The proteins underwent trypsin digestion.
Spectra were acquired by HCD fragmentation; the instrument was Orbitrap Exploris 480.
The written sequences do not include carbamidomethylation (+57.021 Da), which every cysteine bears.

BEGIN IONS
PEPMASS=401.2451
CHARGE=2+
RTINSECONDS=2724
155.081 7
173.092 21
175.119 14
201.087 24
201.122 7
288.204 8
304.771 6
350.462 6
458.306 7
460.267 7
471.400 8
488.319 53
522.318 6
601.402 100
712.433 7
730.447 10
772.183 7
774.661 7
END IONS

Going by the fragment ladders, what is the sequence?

Precursor m/z = 401.2451, charge = 2+, neutral mass = 800.476 Da.

From the C-terminus, the y series, with water plus one proton (19.018) as its origin:
y1 175.119: +156.101 = R
y2 288.204: +113.085 = L/I
y4 488.319: +200.115 = possibly L/I + S, or T + V
y5 601.402: +113.083 = L/I
y6 730.447: +129.045 = E
MH+ - last y ion: 71.04 = A

Putting the steps together: AEL(200.115 Da)LR. This is not a full sequence. L = Leu or Ile.

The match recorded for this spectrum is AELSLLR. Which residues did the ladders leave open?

200.115: SL, 200.116 by calculation
Calculated mass 800.476 Da; observed 800.476 Da.

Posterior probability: 0.95
Competing matches: EALVTIR (0.05)
Explained peaks, taking the likeliest candidate: 601.402: y(5); 488.319: y(4); 201.087: b(2); 173.092: a(2); 175.119: y(1); 730.447: y(6); 288.204: y(2); 201.122: internal LS; 712.433: y(6)-H2O